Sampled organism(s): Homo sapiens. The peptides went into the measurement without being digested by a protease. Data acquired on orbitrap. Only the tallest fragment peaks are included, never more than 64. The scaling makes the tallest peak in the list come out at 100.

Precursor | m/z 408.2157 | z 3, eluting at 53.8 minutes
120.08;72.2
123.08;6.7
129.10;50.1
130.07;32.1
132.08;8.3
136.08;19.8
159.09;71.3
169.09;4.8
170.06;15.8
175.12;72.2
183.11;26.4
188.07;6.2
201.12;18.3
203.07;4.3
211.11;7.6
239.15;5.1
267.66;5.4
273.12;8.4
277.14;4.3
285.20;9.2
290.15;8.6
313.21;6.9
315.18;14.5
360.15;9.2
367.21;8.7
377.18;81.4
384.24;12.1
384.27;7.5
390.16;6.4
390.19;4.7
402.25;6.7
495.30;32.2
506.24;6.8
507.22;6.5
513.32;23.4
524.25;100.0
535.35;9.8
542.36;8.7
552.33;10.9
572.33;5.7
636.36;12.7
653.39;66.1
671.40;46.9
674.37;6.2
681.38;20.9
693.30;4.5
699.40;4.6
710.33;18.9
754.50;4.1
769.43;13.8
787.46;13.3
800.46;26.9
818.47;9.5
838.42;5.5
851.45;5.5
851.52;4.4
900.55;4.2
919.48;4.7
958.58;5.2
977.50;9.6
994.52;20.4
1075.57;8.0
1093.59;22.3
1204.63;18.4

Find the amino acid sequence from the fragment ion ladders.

The precursor ion at m/z 408.2157 carries charge 3+, so its neutral mass is 1221.625 Da.

y series, reading in from the C-terminus, initial value water plus a proton (19.018):
y1 175.12: +156.10 = R
y2 290.15: +115.03 = D
y3 377.18: +87.03 = S
y4 524.25: +147.07 = F
y5 710.33: +186.08 = W
y6 838.42: +128.09 = K
y7 994.52: +156.10 = R
y8 1093.59: +99.07 = V
From the final y ion to the whole peptide (MH+): 129.04 = E

The b series goes from the N-terminus, and its starting value is a proton (1.007):
b ion 513.32: +512.31 = a gap (residues unknown)
b ion 699.40: +186.08 = W

The peptide EVRKWFSDR is the match, with a theoretical mass of 1221.625 Da.

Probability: 99%
Peak assignments:
- y4, 524.25
- y3, 377.18
- imm(F), 120.08
- y1, 175.12
- imm(W), 159.09
- a5, 671.40
- b4-H2O, 495.30
- b4, 513.32
- y8, 1093.59
- b5-H2O, 681.38
- y7, 994.52
- y5, 710.33
- a2, 201.12
- y7-NH3, 977.50
- y3-NH3, 360.15
- int. RK, 285.20
- b3-H2O, 367.21
- y2, 290.15
- y2-NH3, 273.12
- b2-H2O, 211.11
- int. VRK, 384.27
- y4-H2O, 506.24
- y4-NH3, 507.22
- y6, 838.42
- b5, 699.40
- y5-NH3, 693.30
- int. SD, 203.07